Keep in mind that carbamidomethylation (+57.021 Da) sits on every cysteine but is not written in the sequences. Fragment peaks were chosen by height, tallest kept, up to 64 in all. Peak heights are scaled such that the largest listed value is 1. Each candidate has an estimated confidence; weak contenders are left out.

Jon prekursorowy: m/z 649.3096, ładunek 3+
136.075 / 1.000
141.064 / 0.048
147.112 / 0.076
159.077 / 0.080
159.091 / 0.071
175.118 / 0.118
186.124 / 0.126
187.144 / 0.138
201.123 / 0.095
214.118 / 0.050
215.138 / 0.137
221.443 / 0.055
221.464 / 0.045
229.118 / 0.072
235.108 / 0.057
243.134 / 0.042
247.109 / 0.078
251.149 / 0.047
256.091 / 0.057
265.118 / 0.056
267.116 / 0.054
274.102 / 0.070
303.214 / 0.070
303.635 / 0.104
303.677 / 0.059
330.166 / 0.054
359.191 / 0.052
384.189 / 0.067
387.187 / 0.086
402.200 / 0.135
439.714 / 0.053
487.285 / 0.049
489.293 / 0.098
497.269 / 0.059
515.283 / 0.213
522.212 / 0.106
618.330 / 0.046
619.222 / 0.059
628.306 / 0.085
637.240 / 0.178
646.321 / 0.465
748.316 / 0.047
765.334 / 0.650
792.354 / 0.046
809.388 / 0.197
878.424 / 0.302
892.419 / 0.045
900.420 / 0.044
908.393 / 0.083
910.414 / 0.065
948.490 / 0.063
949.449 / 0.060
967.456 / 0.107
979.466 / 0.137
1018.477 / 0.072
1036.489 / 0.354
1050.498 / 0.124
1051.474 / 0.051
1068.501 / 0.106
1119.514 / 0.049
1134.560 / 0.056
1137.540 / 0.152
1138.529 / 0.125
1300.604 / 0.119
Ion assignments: 147.112 = y1; 765.334 = y5; 878.424 = y6; 439.714 = y6++; 979.466 = y7; 1036.489 = y8; 1137.540 = y9; 1300.604 = y10; 186.124 = b2; 402.200 = b4; 515.283 = b5; 646.321 = b6; 809.388 = b7; 967.456 = b9; 1068.501 = b10; 900.420 = b15++; 748.316 = y5-NH3; 1018.477 = y8-H2O; 1119.514 = y9-H2O; 384.189 = b4-H2O; 497.269 = b5-H2O; 628.306 = b6-H2O; 792.354 = b7-NH3; 892.419 = b8-H2O; 949.449 = b9-H2O; 1050.498 = b10-H2O; 1051.474 = b10-NH3; 487.285 = a5; 618.330 = a6; 141.064 = internal GT-H2O; 159.077 = internal GT; 187.144 = internal TL-CO; 201.123 = internal DI-CO; 215.138 = internal TL; 229.118 = internal DI; 247.109 = internal YT-H2O; 256.091 = internal GTD-H2O; 265.118 = internal YT; 274.102 = internal GTD; 330.166 = internal TDI; 387.187 = internal GTDI; 136.075 = Imm-Y; 159.091 = Imm-W
Suggested sequence: KGTDIMYTGTLDCWR[Deamidated]K
Estimated confidence: 85%
Modified residues: citrullination on R15 | Elemental formula: C84H132N22O27S2 | Precursor error: -0.2 ppm | Cleavages seen: 10 of 15 | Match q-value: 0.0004 | From protein: ADP/ATP translocase 2 (SLC25A5, P05141) | Taxon: Homo sapiens | Neutral mass: 1944.907 Da

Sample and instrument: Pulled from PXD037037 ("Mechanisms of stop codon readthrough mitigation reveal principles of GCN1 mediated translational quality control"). Organisms in this study: Caenorhabditis elegans and Homo sapiens. Digest: trypsin. Spectra were recorded on Q Exactive HF using HCD fragmentation.